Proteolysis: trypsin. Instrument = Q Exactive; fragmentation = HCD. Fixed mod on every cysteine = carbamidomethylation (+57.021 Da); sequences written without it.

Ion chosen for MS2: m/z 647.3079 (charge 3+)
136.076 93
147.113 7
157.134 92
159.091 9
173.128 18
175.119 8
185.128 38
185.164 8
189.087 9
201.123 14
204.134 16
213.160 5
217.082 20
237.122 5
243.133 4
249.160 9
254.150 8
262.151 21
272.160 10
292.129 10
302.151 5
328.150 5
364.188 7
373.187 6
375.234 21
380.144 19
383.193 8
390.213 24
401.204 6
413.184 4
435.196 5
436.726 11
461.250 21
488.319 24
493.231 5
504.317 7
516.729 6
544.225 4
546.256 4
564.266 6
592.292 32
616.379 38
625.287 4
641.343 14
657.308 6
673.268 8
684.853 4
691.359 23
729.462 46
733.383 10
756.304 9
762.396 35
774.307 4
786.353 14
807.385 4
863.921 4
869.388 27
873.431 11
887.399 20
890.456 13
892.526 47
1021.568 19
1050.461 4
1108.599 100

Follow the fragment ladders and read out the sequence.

The 3+ precursor ion, m/z 647.3079, has neutral mass 1938.902 Da.

The y series is read from the C-terminus and starts from water plus a proton (19.018):
y1 147.113: +128.095 = K
y2 204.134: +57.021 = G
y3 390.213: +186.079 = W
y4 461.250: +71.037 = A
y5 592.292: +131.042 = M
y6 691.359: +99.067 = V
y7 762.396: +71.037 = A
y8 890.456: +128.060 = Q
Beyond the last y ion, up to the whole peptide (MH+): 1049.45 = a gap, not read here

With a proton (1.007) as the starting point, the b ladder from the N-terminus reads:
b 657.308: +656.301 = a gap, not read here
b 786.353: +129.045 = E
b 887.399: +101.046 = T
b 1050.461: +163.062 = Y

That gives {656.301}ETYQAVMAWGK; these steps do not settle the rest.

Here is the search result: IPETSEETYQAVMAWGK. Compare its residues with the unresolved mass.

Gap 656.301 -> IPETSE (656.302)
Its calculated mass is 1938.903 Da, and the precursor gives 1938.902.

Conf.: 0.99
Matched peaks: 136.076: immonium Y, 147.113: y1, 159.091: immonium W, 204.134: y2, 302.151: int(AVM), 328.150: int(PET), 373.187: y3-NH3, 390.213: y3, 461.250: y4, 544.225: int(PETSE), 592.292: y5, 657.308: b6, 673.268: int(PETSEE), 691.359: y6, 762.396: y7, 786.353: b7, 869.388: b8-H2O, 873.431: y8-NH3, 887.399: b8, 890.456: y8, 1050.461: b9